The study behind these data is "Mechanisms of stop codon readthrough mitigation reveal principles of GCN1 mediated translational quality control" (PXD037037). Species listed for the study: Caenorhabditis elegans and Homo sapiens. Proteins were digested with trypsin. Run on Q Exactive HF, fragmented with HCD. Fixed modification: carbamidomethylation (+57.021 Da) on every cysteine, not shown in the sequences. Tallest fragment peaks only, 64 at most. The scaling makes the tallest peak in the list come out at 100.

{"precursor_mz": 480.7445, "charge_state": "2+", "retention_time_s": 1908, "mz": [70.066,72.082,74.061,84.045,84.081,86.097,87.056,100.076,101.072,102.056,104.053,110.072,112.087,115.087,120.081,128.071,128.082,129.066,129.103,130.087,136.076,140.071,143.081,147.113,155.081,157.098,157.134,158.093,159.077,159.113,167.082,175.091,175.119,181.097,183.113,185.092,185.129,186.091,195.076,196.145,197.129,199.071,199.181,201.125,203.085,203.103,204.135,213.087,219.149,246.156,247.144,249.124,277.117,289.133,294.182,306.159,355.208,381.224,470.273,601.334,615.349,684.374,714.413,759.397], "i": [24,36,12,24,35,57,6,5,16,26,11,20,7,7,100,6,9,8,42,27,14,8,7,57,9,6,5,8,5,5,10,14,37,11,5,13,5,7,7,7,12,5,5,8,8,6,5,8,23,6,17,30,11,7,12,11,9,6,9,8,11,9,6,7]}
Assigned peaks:
* 72.08 = V immonium
* 84.05 = E-H2O immonium
* 84.08 = K-NH3 immonium
* 102.06 = E immonium
* 110.07 = H immonium
* 120.08 = F immonium
* 129.10 = y1-H2O
* 130.09 = y1-NH3
* 147.11 = y1
* 249.12 = a2
* 277.12 = b2
* 470.27 = y4
* 684.37 = y6
Match: FEVDHSVK
ID confidence: 0.80
Neutral mass: 959.474 Da